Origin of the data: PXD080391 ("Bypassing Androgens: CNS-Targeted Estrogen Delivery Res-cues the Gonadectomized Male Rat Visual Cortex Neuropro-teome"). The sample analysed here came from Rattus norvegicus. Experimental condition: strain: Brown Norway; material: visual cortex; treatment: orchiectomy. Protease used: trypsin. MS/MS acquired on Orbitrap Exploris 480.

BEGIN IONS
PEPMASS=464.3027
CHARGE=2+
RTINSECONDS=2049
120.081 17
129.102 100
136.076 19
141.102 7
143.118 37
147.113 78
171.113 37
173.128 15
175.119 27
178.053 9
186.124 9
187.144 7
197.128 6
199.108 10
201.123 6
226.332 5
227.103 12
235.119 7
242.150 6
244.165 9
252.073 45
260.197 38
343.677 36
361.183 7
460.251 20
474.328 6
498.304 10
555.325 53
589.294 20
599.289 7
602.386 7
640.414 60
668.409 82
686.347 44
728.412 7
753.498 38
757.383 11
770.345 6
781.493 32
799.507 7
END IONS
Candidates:
* RIVEGILK	0.95
Mods: none; Chemical formula: C42H78N12O11; Calculated monoisotopic mass: 926.5913 Da; Precursor mass error: -0.5 ppm; Share of listed intensity explained: 51%; Bonds covered: 4 of 7; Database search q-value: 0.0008; Order not fixed by the main ion series: R1-E4
Assignments:
- 147.11: y1
- 260.20: y2
- 498.30: b4
- 555.33: b5
- 668.41: b6
- 781.49: b7
- 129.10: y1-H2O
- 640.41: a6
- 753.50: a7
Probable second peptide in the scan: GLAPEVADR, charge 2, m/z 464.25; its peaks: b2 171.11, y1 175.12, b3 242.15, y3 361.18, y4 460.25, y5 589.29, y6 686.35, y7 757.38